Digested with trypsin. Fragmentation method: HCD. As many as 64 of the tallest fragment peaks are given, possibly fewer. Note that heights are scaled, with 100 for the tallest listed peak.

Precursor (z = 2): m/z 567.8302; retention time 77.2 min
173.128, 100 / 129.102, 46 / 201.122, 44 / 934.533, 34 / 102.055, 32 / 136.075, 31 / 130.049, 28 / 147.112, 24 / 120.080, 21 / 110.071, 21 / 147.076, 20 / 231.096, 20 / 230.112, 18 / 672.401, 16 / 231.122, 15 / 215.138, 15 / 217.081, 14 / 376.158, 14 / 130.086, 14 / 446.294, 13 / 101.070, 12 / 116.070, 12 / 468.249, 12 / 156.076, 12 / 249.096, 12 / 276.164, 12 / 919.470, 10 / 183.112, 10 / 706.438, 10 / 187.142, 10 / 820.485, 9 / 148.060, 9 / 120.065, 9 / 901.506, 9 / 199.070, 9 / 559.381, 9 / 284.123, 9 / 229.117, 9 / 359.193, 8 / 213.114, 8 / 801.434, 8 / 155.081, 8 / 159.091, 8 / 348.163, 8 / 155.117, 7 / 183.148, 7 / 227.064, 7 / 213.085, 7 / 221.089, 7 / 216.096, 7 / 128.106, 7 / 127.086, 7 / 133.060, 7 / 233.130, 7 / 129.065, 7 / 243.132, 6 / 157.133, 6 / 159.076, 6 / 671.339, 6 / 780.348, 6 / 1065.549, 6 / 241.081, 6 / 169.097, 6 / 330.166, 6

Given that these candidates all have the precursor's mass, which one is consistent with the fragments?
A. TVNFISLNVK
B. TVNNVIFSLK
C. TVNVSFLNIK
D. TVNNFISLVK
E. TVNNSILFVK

Result: D, TVNNFISLVK. The b and y ion matches total 4 for A, 5 for B, 4 for C, 7 for D and 5 for E.

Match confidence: high, 99%
Peak assignments: 147.112 y1, 446.294 y4, 559.381 y5, 706.438 y6, 820.485 y7, 934.533 y8, 201.122 b2, 129.102 y1-H2O, 130.086 y1-NH3, 183.112 b2-H2O, 671.339 b6-H2O, 173.128 a2, 376.158 int(NNF), 120.080 F immonium